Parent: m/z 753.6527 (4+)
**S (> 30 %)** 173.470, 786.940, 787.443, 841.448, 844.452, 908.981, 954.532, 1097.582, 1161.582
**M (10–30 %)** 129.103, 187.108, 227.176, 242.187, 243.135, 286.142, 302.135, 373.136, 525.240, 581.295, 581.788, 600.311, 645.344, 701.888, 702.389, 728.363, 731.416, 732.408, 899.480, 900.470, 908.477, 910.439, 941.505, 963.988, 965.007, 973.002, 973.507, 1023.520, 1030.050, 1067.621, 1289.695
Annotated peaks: y7 = 731.416, y10 +PWM[+15.9949] = 1161.582, y10++ = 581.295, y11++ +K = 645.344, y12++ +I = 701.888, y14++ +GI = 786.940, y15++ +D = 844.452, y16++ +Q = 908.477, y17++ +E = 973.002, b3 +GID = 286.142, b5 +K[+58.0055]Q = 600.311, b7 +GA = 728.363, b8 +L = 841.448, b9 +L = 954.532, b10 +L = 1067.621, y10-CH4SO = 1097.582, y16-H2O++ = 899.480, y17-H2O++ = 963.988, internal-LL = 227.176, internal-IK = 242.187, internal-LE = 243.135, internal-DK[+58.0055] = 302.135, internal-EQD = 373.136, y12++ iso1 = 702.389, y14++ iso1 = 787.443, y16++ iso1 = 908.981, y17++ iso1 = 973.507
Proposed sequence: GIDK[+58.0055]QGALLLEQDGIIKPWM[+15.9949]GGEISLR
Est. probability: 65%
Competing matches: GIDK[+58.0055]QGALLLEQDGIIKPW[+15.9949]MGGEISLR 5%; something unlisted 30%
Observed mass: 3010.582 Da

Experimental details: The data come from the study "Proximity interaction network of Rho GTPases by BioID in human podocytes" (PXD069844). The material is from Homo sapiens. Sample details: material: immortalized podocytes, streptavidin pulldown; treatment: BioID bait Rac1; genotype: wild type. Digestion was done with trypsin. Instrument used: Orbitrap Fusion.